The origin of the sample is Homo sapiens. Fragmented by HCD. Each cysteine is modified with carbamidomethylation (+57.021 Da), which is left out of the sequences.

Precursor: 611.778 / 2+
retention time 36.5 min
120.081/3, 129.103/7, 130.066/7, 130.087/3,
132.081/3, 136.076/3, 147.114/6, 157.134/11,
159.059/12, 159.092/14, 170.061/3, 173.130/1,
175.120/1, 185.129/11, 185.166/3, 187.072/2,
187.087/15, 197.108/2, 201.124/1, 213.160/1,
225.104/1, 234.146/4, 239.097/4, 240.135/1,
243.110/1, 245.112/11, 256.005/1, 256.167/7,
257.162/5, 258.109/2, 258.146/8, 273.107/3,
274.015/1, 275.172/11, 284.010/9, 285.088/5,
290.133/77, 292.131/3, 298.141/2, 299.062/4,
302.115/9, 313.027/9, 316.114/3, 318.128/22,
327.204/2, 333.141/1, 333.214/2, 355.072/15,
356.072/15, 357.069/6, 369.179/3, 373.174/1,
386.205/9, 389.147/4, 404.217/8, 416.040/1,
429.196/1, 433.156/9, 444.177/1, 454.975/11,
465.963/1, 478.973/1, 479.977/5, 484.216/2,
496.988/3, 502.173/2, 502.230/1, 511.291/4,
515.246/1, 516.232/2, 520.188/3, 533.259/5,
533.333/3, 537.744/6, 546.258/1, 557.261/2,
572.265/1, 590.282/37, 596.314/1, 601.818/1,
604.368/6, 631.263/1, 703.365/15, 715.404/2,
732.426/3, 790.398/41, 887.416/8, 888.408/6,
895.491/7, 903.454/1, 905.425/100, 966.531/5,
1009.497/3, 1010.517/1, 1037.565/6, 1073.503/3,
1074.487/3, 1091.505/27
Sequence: MWDSLGEEQK, confident
Share of listed intensity explained: 64%; Cleavages seen: 9 of 9; Neutral mass: 1221.541 Da
What each peak is: y1 at 147.114, y2 at 275.172, y3 at 404.217, y4 at 533.259, y5 at 590.282, y6 at 703.365, y7 at 790.398, y8 at 905.425, y9 at 1091.505, y9 2+ at 546.258, b2 at 318.128, b3 at 433.156, b4 at 520.188, y1-H2O at 129.103, y1-NH3 at 130.087, y2-H2O at 257.162, y2-NH3 at 258.146, y3-H2O at 386.205, y4-H2O at 515.246, y4-NH3 at 516.232, y5-H2O at 572.265, y8-H2O at 887.416, y9-H2O at 1073.503, y9-NH3 at 1074.487, y9-NH3 2+ at 537.744, b4-H2O at 502.173, a2 at 290.133, SL-CO internal at 173.130, GE internal at 187.072, SL internal at 201.124, EQ internal at 258.109, WD internal at 302.115, GEE internal at 316.114, DSLG internal at 373.174, WDS internal at 389.147, GEEQ internal at 444.177, WDSL internal at 502.230, immonium W at 159.092